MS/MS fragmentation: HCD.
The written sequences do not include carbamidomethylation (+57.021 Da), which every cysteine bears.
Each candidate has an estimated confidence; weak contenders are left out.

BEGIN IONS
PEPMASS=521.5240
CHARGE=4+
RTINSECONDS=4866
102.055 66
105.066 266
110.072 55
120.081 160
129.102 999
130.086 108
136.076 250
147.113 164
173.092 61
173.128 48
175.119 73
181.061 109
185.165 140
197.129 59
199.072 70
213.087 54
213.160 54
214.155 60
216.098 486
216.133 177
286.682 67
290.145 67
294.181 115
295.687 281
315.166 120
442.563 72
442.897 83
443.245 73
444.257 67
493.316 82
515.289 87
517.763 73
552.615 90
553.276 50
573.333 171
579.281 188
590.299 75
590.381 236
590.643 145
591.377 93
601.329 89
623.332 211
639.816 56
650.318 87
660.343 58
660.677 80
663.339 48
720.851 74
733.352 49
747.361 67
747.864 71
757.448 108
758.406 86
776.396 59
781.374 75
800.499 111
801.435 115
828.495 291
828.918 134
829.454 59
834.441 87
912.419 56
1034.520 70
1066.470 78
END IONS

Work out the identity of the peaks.
147.113 → y(1)
294.181 → y(2)
493.316 → y(4)
295.687 → y(5)++
834.441 → y(7)
1034.520 → y(9)
517.763 → y(9)++
663.339 → y(11)++
442.563 → y(11)+++
720.851 → y(12)++
552.615 → y(14)+++
623.332 → y(16)+++
216.098 → b(2)
315.166 → b(3)
515.289 → b(5)
758.406 → b(7)
747.361 → b(13)++
129.102 → y(1)-H2O
130.086 → y(1)-NH3
776.396 → y(13)-NH3++
199.072 → b(2)-NH3
102.055 → Imm-E
120.081 → Imm-F
136.076 → Imm-Y
442.897 → y(11)+++ isotope
747.864 → b(13)++ isotope

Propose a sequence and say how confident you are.
SQVLSKDYKAEEDPAKFK
Probability correct: 0.99

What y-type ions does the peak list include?
y1, y2, y4, y5, y7, y9, y11, y12, y14 and y16.

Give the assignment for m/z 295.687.
mz=295.687; ion=y(5)++; description=the last 5 residues (PAKFK), charge 2+

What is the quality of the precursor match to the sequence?
Theoretical m/z = 521.5231, thus error = +1.7 ppm.